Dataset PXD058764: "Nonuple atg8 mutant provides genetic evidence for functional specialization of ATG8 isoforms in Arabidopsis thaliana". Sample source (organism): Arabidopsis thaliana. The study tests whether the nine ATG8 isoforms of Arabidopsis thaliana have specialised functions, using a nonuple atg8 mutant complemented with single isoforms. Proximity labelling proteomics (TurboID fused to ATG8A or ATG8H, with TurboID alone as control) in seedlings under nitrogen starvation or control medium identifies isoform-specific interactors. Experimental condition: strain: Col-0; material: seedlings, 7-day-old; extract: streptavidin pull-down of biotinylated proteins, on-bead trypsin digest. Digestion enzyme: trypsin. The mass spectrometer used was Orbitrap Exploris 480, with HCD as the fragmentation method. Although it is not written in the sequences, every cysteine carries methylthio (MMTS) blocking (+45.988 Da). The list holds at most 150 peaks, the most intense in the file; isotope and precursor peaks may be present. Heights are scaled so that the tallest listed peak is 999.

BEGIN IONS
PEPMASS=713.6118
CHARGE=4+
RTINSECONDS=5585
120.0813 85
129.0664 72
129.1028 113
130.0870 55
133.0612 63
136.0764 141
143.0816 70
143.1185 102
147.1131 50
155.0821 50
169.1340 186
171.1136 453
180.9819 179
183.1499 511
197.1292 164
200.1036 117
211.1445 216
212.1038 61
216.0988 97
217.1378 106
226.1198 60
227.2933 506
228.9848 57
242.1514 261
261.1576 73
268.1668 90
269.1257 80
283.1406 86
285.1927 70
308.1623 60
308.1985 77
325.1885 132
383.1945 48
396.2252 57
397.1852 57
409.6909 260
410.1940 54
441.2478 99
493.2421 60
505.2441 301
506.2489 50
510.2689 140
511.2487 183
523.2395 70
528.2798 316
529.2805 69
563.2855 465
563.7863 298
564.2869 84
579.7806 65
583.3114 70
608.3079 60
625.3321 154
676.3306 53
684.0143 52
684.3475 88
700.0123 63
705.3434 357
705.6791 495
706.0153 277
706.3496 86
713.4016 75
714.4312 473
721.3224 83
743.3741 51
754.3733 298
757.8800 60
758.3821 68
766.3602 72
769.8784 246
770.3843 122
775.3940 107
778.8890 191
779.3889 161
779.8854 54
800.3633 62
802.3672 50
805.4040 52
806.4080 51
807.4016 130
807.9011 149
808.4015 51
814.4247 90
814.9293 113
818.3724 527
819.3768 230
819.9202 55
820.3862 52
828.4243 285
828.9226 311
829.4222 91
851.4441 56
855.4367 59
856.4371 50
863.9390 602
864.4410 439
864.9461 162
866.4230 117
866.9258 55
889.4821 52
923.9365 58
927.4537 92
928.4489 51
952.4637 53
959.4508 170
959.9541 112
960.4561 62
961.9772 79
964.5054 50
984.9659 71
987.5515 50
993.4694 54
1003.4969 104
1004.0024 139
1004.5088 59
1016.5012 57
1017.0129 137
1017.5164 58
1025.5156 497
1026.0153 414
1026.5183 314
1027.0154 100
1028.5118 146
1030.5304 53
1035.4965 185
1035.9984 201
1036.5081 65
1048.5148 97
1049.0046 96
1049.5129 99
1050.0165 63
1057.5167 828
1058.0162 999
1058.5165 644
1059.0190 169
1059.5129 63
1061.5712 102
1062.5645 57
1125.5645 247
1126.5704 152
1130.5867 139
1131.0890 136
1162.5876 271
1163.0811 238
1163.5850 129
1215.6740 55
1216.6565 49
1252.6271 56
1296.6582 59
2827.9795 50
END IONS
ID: unknown